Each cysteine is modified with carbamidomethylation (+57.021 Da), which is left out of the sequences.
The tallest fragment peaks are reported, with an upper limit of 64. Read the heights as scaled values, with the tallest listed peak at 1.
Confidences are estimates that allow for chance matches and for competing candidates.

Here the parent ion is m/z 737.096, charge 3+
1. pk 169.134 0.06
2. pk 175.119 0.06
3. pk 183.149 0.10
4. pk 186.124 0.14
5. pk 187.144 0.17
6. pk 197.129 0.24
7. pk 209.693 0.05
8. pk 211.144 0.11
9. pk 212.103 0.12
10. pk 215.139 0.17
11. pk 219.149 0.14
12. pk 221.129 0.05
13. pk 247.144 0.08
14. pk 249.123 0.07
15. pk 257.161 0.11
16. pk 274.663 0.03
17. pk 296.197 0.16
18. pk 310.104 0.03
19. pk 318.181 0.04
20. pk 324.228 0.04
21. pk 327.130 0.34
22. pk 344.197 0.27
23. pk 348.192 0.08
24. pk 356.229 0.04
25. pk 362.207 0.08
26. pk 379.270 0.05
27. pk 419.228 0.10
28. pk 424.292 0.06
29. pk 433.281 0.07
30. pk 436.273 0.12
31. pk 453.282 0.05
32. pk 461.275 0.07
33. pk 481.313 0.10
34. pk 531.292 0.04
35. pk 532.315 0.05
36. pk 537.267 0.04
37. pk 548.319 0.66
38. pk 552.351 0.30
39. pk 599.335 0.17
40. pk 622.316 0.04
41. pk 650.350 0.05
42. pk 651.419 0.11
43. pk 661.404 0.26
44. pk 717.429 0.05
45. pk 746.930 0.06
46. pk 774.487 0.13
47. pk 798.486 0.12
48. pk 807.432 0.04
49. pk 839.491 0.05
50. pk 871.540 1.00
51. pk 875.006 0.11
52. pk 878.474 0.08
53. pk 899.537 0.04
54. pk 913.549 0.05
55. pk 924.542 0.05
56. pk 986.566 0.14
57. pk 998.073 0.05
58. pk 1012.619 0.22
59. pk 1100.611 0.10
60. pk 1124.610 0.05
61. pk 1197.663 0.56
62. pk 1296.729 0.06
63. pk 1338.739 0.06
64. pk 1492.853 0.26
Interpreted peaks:
175.12 y1 +R
548.32 y4 +PYI
274.66 y4^2
661.40 y5 +I
774.49 y6 +I
871.54 y7 +P
436.27 y7^2
986.57 y8 +D
1100.61 y9 +N
1197.66 y10 +P
599.34 y10^2
1296.73 y11 +V
1492.85 y13 +PV
746.93 y13^2
839.49 y15^2 +GK
875.01 y16^2 +A
924.54 y17^2 +V
998.07 y18^2 +F
215.14 b2 +IT
362.21 b3 +F
461.28 b4 +V
532.32 b5 +A
717.43 b7 +GK
913.55 b9 +PV
1012.62 b10 +V
1338.74 b13 +PND
531.29 y4-17
197.13 b2-18
344.20 b3-18
187.14 a2
433.28 a4
183.15 int. PI-28
186.12 int. GK
211.14 int. PI
212.10 int. PN
219.15 int. FV-28
221.13 int. TF-28
247.14 int. FV
249.12 int. TF
257.16 int. AGK
296.20 int. PVV
318.18 int. FVA
324.23 int. PII
327.13 int. PND
348.19 int. TFV
356.23 int. VAGK
419.23 int. TFVA
424.29 int. KPVV
537.27 int. PNDPI
622.32 int. PVVPND
650.35 int. PNDPII
Call: ITFVAGKPVVPNDPIIPYIR
Confidence in the match: 0.99
PTMs: none | Molecular formula: C106H169N25O26 | Backbone bonds with an ion: 14 of 19 | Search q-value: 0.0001 | From protein: Isocitrate dehydrogenase [NADP] (icd, P80046) | Precursor neutral mass: 2208.266 Da | Residues the ladder does not order: I1-T2, G6-K7, P8-V9, P17-I19

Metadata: Taxonomy: Synechocystis sp. PCC 6803 substr. GT-I. Digest: trypsin. Instrument: Q Exactive HF, HCD.